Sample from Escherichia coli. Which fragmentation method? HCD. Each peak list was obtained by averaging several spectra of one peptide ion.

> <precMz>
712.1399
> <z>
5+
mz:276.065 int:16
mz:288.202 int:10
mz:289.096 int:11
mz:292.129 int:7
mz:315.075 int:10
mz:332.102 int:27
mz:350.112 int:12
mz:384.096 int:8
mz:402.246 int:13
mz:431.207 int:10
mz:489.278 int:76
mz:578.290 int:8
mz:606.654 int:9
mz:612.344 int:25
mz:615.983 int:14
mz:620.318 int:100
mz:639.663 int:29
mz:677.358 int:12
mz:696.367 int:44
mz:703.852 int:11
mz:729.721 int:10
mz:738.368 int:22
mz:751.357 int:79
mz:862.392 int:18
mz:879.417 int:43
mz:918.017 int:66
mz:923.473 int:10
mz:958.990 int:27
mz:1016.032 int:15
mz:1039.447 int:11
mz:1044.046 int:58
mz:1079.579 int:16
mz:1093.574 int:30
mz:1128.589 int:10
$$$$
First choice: VRDEFATFFHRPQTLALGVC(+57.02)N(+0.98)GC(+57.02)QMMSNLR 0.90
Monoisotopic mass: 3555.6632 Da
Backbone bonds with an ion: 14 of 29
Protein match: Phosphoribosylformylglycinamidine synthase (purL, P15254)
Protein's organism: Escherichia coli
Explained peaks: 288.202: y2 | 402.246: y3 | 489.278: y4 | 620.318: y5 | 751.357: y6 | 879.417: y7 | 1039.447: y8 | 703.852: b11²⁺ | 578.290: b14³⁺ | 923.473: b15²⁺ | 615.983: b15³⁺ | 958.990: b16²⁺ | 639.663: b16³⁺ | 677.358: b17³⁺ | 1044.046: b18²⁺ | 696.367: b18³⁺ | 1093.574: b19²⁺ | 862.392: y7-NH3 | 431.207: y7-H2O²⁺ | 276.065: int(C(+57.02)N(+0.98)) | 289.096: int(C(+57.02)Q)